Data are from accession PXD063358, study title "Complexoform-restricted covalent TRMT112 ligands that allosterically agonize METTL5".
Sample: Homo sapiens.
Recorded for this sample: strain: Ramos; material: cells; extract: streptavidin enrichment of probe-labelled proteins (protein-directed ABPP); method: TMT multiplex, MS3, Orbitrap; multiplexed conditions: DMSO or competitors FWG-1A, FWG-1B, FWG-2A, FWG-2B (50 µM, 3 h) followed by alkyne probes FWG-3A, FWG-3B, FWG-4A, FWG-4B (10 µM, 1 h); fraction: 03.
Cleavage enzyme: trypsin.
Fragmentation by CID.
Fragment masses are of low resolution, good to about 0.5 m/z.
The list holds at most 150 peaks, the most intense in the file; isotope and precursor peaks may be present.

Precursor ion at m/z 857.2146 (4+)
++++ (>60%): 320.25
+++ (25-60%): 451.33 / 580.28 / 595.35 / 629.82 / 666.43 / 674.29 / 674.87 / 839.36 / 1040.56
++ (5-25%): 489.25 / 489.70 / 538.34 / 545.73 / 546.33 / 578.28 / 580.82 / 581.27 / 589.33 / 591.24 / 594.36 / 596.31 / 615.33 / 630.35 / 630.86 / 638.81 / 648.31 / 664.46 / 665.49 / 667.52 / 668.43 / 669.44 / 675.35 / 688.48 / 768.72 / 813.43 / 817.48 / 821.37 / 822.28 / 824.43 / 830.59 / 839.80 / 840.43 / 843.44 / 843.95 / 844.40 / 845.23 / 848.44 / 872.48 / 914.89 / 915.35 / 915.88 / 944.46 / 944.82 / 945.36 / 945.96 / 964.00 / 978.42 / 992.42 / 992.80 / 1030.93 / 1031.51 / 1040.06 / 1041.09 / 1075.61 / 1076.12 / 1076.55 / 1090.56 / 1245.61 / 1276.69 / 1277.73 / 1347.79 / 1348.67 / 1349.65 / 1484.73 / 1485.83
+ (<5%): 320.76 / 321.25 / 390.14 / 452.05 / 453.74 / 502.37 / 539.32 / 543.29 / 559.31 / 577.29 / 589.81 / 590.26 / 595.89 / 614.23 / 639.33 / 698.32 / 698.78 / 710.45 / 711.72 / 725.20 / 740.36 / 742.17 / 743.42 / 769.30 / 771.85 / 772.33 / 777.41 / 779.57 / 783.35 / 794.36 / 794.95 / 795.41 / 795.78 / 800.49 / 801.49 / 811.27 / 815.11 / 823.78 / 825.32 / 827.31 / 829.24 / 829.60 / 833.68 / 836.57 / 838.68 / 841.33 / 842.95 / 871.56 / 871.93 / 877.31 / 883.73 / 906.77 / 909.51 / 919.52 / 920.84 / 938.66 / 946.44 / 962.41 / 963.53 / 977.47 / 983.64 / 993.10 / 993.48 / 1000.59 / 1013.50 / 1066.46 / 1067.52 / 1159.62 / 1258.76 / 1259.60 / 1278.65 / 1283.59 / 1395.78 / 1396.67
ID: [TMTpro]-FYYQALSVAPQIGM[Oxidation]PFNQLGTLAGSK[TMTpro] (0.90)
Modified residues: a TMTpro tag on the N-terminus, oxidation on M14 and a TMTpro tag on K26; Chemical formula: C146[13C]14H247N33[15N]4O43S; Error: -1.7 ppm; Matched intensity: 26%; Backbone bonds with an ion: 12 of 25; Protein: Nonsense-mediated mRNA decay factor SMG5 (SMG5, Q9UPR3); Taxon: Homo sapiens; Precursor neutral mass: 3424.829 Da; Residues the ladder does not order: F1-Y2, Y3-A5, S7-V8, P10-I12, G13-M14, P15-T21
Peak assignments:
451.33 → y1
489.25 → b5^2
538.34 → y2
539.32 → y2 iso1
595.35 → y3
615.33 → b2
638.81 → b8^2
666.43 → y4
667.52 → y4 iso1
674.29 → b9^2
779.57 → y5
843.44 → b12^2
945.36 → b14^2
977.47 → b5
1040.56 → y17^2
1075.61 → y18^2
1090.56 → b6
1276.69 → b8
1277.73 → b8 iso1
1347.79 → b9
1348.67 → b9 iso1